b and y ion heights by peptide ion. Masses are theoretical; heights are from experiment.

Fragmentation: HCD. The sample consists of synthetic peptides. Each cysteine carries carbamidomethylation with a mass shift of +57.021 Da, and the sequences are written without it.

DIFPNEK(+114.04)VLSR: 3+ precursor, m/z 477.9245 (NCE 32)
528.793 : 1.000 (y8^2) / 959.527 : 0.470 (y7) / 602.328 : 0.400 (y9^2) /
474.303 : 0.280 (y4) / 375.235 : 0.270 (y3) / 229.118 : 0.230 (b2) /
845.484 : 0.200 (y6) / 175.119 : 0.150 (y1) / 262.151 : 0.150 (y2) /
716.441 : 0.150 (y5) / 480.267 : 0.110 (y7^2) / 1056.580 : 0.050 (y8) /
423.246 : 0.030 (y6^2) / 358.724 : 0.020 (y5^2) / 376.187 : 0.020 (b3)

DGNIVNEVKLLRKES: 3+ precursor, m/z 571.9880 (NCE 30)
657.891 : 1.000 (y11^2) / 608.356 : 0.510 (y10^2) / 714.433 : 0.380 (y12^2) /
287.099 : 0.370 (b3) / 173.056 : 0.130 (b2) / 771.454 : 0.120 (y13^2) /
486.814 : 0.070 (y8^2) / 745.457 : 0.070 (y6) / 400.183 : 0.060 (b4) /
873.552 : 0.060 (y7) / 519.289 : 0.050 (y4) / 632.373 : 0.050 (y5) /
804.957 : 0.050 (b14^2) / 551.335 : 0.040 (y9^2) / 437.279 : 0.030 (y7^2) /
799.965 : 0.030 (y14^2) / 972.620 : 0.030 (y8) / 106.050 : 0.020 (y1) /
363.187 : 0.020 (y3) / 1215.706 : 0.010 (y10)

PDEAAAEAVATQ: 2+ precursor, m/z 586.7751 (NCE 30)
147.076 : 1.000 (y1) / 248.124 : 0.506 (y2) / 755.321 : 0.358 (b8) /
684.284 : 0.161 (b7) / 413.167 : 0.148 (b4) / 484.204 : 0.148 (b5) /
342.130 : 0.136 (b3) / 213.087 : 0.123 (b2) / 854.389 : 0.123 (b9) /
319.161 : 0.111 (y3) / 555.241 : 0.111 (b6) / 489.267 : 0.037 (y5) /
418.230 : 0.025 (y4)

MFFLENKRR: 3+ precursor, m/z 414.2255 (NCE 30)
555.314 : 1.000 (y8^2) / 481.780 : 0.760 (y7^2) / 287.183 : 0.110 (y4^2) /
408.246 : 0.100 (y6^2) / 175.119 : 0.080 (y1) / 279.116 : 0.030 (b2) /
351.704 : 0.020 (y5^2) / 815.485 : 0.010 (y6)

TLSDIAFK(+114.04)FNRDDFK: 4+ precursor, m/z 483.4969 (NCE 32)
701.349 : 1.000 (y10^2) / 294.181 : 0.910 (y2) / 665.831 : 0.810 (y9^2) /
592.296 : 0.360 (y8^2) / 215.139 : 0.340 (b2) / 757.891 : 0.320 (y11^2) /
147.113 : 0.270 (y1) / 941.448 : 0.270 (y7) / 417.198 : 0.220 (b4) /
471.227 : 0.190 (y7^2) / 815.405 : 0.170 (y12^2) / 858.921 : 0.150 (y13^2) /
409.208 : 0.100 (y3) / 794.379 : 0.070 (y6) / 530.282 : 0.060 (b5) /
1183.585 : 0.050 (y8) / 1330.654 : 0.040 (y9) / 302.171 : 0.030 (b3) /
397.693 : 0.030 (y6^2) / 444.223 : 0.030 (y9^3) / 467.902 : 0.030 (y10^3) /
601.319 : 0.030 (b6) / 680.336 : 0.030 (y5) / 524.235 : 0.020 (y4)

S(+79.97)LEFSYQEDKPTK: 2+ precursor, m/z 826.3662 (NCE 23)
686.325 : 1.000 (y11^2) / 621.804 : 0.870 (y10^2) / 1095.532 : 0.780 (y9) /
410.132 : 0.730 (b3) / 742.867 : 0.660 (y12^2) / 1242.600 : 0.660 (y10) /
345.213 : 0.630 (y3) / 473.308 : 0.600 (y4) / 1008.500 : 0.450 (y8) /
845.436 : 0.400 (y7) / 281.090 : 0.330 (b2) / 588.335 : 0.200 (y5) /
717.378 : 0.200 (y6) / 1179.424 : 0.170 (b9) / 557.201 : 0.150 (b4) /
147.113 : 0.120 (y1) / 1307.519 : 0.120 (b10) / 644.233 : 0.080 (b5) /
1371.643 : 0.080 (y11) / 1064.397 : 0.070 (b8) / 935.355 : 0.060 (b7)

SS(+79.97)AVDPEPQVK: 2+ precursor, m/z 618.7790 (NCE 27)
697.388 : 1.000 (y6) / 812.415 : 0.720 (y7) / 471.293 : 0.270 (y4) /
911.483 : 0.190 (y8) / 147.113 : 0.060 (y1) / 425.143 : 0.050 (b4) /
540.170 : 0.050 (b5) / 255.038 : 0.040 (b2) / 326.075 : 0.040 (b3) /
982.520 : 0.040 (y9) / 246.181 : 0.030 (y2) / 349.198 : 0.030 (y6^2) /
406.711 : 0.030 (y7^2) / 600.335 : 0.020 (y5)

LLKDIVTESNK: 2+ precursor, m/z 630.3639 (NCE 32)
905.457 : 1.000 (y8) / 517.280 : 0.810 (y9^2) / 1033.552 : 0.580 (y9) /
578.278 : 0.500 (y5) / 677.346 : 0.480 (y6) / 790.430 : 0.350 (y7) /
348.188 : 0.260 (y3) / 470.297 : 0.240 (b4) / 573.822 : 0.180 (y10^2) /
227.175 : 0.140 (b2) / 261.156 : 0.130 (y2) / 147.113 : 0.120 (y1) /
477.230 : 0.120 (y4) / 583.381 : 0.110 (b5) / 682.450 : 0.070 (b6) /
1146.636 : 0.050 (y10) / 355.270 : 0.030 (b3) / 783.497 : 0.010 (b7) /
912.540 : 0.010 (b8)

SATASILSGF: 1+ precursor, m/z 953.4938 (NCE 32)
418.193 : 1.000 (b5) / 260.124 : 0.628 (b3) / 331.161 : 0.465 (b4) /
531.277 : 0.442 (b6) / 310.140 : 0.372 (y3) / 166.086 : 0.326 (y1) /
423.224 : 0.326 (y4) / 644.361 : 0.256 (b7) / 223.108 : 0.233 (y2) /
159.076 : 0.163 (b2)

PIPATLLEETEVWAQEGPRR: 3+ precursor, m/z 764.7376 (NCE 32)
1041.534 : 1.000 (y18^2) / 957.489 : 0.320 (y16^2) / 850.424 : 0.290 (y14^2) /
793.882 : 0.190 (y13^2) / 993.008 : 0.170 (y17^2) / 906.966 : 0.130 (y15^2) /
211.144 : 0.110 (b2) / 729.360 : 0.110 (y12^2) / 664.839 : 0.060 (y11^2) /
175.119 : 0.050 (y1) / 485.294 : 0.030 (y4) / 1098.580 : 0.030 (y9) /
549.794 : 0.020 (y9^2) / 1098.076 : 0.020 (y19^2) / 614.315 : 0.010 (y10^2) /
999.512 : 0.010 (y8)

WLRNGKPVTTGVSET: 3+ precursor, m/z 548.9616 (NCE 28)
120.066 : 1.000 (y1) / 763.410 : 0.712 (b14^2) / 655.372 : 0.589 (b12^2) /
698.888 : 0.425 (b13^2) / 755.431 : 0.397 (b6) / 605.838 : 0.356 (b11^2) /
476.280 : 0.123 (b8^2) / 378.219 : 0.096 (b6^2) / 577.327 : 0.096 (b10^2) /
249.108 : 0.082 (y2) / 426.746 : 0.068 (b7^2) / 456.272 : 0.068 (b3) /
526.804 : 0.068 (b9^2) / 951.552 : 0.068 (b8) / 336.140 : 0.055 (y3) /
627.336 : 0.055 (b5) / 570.315 : 0.041 (b4) / 300.171 : 0.027 (b2) /
1052.600 : 0.027 (b9)